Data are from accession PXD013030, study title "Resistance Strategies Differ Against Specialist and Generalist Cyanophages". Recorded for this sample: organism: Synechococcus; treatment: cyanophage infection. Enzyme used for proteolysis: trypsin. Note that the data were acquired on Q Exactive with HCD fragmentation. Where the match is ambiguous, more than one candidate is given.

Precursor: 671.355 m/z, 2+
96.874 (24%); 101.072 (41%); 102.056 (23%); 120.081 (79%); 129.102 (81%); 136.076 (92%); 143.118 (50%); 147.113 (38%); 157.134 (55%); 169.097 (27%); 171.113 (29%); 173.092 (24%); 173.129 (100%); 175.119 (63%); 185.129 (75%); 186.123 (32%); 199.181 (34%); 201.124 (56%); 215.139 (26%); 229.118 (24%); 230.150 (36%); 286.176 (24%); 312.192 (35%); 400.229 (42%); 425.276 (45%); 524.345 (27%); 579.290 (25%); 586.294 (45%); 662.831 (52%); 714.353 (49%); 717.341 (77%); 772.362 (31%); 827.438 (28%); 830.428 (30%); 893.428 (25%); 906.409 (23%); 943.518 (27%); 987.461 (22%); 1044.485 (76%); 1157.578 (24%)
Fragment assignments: 175.12: y1, 400.23: y4, 586.29: y6, 714.35: y7, 827.44: y8, 987.46: y9, 1044.49: y10, 1157.58: y11, 579.29: y11++, 185.13: b2, 157.13: a2, 662.83: prec-NH3++, 101.07: imm. Q, 102.06: imm. E
Top hit: ALLGC[Carbamidomethyl]IQGEGPAR
Reliability: secure
Mods: carbamidomethylation on C5 | Cleavages seen: 8 of 12 | Order taken from the database: A1-L2, G8-E9, G10-A12